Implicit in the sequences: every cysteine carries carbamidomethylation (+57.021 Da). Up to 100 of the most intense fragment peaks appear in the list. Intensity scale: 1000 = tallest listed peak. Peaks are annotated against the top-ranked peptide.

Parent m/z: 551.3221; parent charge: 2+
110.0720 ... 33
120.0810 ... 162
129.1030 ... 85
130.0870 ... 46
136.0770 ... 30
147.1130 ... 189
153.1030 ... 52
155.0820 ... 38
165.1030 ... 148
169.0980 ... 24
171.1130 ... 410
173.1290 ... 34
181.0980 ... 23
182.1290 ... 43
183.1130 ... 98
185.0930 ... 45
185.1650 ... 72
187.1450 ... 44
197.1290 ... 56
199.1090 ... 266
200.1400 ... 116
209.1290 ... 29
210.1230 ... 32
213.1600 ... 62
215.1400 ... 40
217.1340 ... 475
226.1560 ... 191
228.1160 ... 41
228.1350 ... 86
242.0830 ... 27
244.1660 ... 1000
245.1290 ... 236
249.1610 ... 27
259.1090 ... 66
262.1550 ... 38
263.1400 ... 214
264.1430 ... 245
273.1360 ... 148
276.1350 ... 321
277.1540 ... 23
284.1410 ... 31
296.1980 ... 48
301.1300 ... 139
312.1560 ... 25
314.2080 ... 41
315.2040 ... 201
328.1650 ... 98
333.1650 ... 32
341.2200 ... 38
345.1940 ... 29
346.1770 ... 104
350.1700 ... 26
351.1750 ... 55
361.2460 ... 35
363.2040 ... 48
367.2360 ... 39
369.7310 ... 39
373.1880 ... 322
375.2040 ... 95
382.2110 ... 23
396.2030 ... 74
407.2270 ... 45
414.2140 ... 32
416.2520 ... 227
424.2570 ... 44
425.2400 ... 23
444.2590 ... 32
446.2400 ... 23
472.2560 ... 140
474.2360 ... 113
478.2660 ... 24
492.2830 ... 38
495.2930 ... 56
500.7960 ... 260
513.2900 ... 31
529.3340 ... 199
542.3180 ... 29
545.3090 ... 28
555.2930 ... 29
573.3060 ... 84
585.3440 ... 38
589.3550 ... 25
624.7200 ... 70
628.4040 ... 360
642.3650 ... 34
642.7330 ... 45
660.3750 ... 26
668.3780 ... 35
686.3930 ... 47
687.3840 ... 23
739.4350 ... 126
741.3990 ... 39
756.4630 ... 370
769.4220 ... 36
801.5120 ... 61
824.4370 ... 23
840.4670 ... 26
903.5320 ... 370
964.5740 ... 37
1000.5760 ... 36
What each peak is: y1 +K 147.1130 | y2 +P 244.1660 | y3 +A 315.2040 | y4 +T 416.2520 | y5 +I 529.3340 | y6 +V 628.4040 | y7 +Q 756.4630 | y8 +F 903.5320 | y9 +P 1000.5760 | y9++ 500.7960 | b2 +TP 199.1090 | b3 +F 346.1770 | b4 +Q 474.2360 | b5 +V 573.3060 | b6 +I 686.3930 | y1-H2O 129.1030 | y1-NH3 130.0870 | y2-H2O 226.1560 | y7-NH3 739.4350 | y7-H2O++ 369.7310 | y9-NH3++ 492.2830 | b2-H2O 181.0980 | b3-H2O 328.1650 | b5-H2O 555.2930 | b6-H2O 668.3780 | b7-H2O 769.4220 | b8-H2O 840.4670 | a2 171.1130 | a4 446.2400 | a5 545.3090 | prec-H2O++ 542.3180 | internal AP 169.0980 | internal VI-CO 185.1650 | internal IT-CO 187.1450 | internal IT-H2O 197.1290 | internal QV-CO 200.1400 | internal VI 213.1600 | internal IT 215.1400 | internal PF-CO 217.1340 | internal QV 228.1350 | internal PF 245.1290 | internal FQ 276.1350 | internal VIT-H2O 296.1980 | internal VIT 314.2080 | internal QVI 341.2200 | internal PFQ 373.1880 | internal FQV 375.2040 | internal PFQV 472.2560 | internal PFQVI 585.3440 | Imm-F 120.0810
Interpretation: TPFQVITAPK
Assignment confidence: secure, 99%
Runners-up: none in contention
Mods: none | Theoretical neutral mass: 1100.6230 Da | Bond coverage: 9 of 9 | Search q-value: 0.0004 | Neutral mass: 1100.630 Da | Stretches of unproven order: none

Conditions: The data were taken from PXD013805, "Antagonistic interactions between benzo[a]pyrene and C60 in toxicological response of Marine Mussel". Species of origin: Mytilus galloprovincialis. The sample: material: digestive gland. The protease used was trypsin. Acquired on LTQ Orbitrap Velos.